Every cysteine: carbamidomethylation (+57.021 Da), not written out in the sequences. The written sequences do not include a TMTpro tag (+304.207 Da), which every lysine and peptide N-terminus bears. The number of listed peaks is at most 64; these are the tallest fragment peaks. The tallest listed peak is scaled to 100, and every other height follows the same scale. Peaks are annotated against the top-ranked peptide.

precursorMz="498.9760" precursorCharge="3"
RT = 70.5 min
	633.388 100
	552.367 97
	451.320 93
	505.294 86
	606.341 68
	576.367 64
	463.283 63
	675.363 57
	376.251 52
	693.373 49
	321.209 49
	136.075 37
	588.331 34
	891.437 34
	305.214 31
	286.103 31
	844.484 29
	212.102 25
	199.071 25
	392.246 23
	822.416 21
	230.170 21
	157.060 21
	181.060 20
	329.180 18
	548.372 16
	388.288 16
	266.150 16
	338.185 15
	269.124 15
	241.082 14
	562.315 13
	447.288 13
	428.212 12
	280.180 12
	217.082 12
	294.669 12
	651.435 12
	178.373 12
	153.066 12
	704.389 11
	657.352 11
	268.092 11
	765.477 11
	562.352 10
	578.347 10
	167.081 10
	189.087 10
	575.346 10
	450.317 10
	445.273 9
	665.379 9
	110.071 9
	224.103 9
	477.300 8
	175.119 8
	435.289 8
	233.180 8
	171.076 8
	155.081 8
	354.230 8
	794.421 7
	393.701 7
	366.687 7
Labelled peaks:
ion	m/z
int GPN	269.124
cleaved tag	305.214
b_1+	392.246
a_2+	435.289
b_2-H2O+	445.273
y_1+	451.320
b_2+	463.283
a_3+	548.372
y_2+	552.367
b_3+	576.367
b_4+	633.388
y_3+	651.435
y_4+	765.477
b_6+	844.484
Rank 1: SALGPNVTK (99%)
Mods: only the fixed ones
Theoretical neutral mass: 1493.9063 Da
Precursor mass error: -0.1 ppm
Bonds covered: 8 of 8
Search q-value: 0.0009
Protein's organism: Mus musculus

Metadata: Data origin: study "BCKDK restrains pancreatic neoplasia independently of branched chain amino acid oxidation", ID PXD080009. Sample source (organism): Mus musculus. Recorded for this sample: material: pancreas tissue; extract: phosphopeptide enrichment (Fe-NTA). Enzyme used for proteolysis: trypsin. These are HCD spectra acquired on Orbitrap Fusion Lumos.